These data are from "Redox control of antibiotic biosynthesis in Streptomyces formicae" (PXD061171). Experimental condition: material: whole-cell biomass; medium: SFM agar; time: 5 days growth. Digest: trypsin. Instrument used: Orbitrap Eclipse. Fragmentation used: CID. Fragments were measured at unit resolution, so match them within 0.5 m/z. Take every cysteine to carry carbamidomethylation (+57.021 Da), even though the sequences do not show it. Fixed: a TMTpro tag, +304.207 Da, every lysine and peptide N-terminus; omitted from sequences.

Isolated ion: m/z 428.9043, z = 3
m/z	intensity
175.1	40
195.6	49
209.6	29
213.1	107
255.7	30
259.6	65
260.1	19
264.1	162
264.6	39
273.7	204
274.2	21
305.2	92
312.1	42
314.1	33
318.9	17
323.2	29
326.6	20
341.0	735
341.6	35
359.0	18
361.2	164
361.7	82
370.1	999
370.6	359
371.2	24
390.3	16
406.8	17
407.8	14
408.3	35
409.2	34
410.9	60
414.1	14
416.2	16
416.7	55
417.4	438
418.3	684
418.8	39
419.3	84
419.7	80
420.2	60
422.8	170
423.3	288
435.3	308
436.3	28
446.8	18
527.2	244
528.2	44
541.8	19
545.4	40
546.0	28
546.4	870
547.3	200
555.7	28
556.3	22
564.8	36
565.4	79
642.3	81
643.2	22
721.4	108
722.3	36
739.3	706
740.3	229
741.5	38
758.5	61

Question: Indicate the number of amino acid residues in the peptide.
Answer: Number of residues: 8.

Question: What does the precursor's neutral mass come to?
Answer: 1283.691 Da, found by subtracting 1.00728 from the m/z and multiplying the difference by 3.

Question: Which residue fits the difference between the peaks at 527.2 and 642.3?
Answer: The residue mass of aspartate (D) is 115.0, which matches the gap of 115.1.

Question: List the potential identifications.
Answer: LQPDTNHR
Reliability: very high
Competing matches: none

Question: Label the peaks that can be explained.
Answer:
370.1: y(6)^2
546.4: b(2)
739.3: y(6)
418.3: b(1)
527.2: y(4)
740.3: y(6) M+1
273.7: b(2)^2
547.3: b(2) M+1
422.8: parent-H2O^3
361.2: y(6)-H2O^2
264.1: y(4)^2
642.3: y(5)
758.5: b(4)
528.2: y(4) M+1
312.1: y(2)
175.1: y(1)
555.7: b(7)^2
643.2: y(5) M+1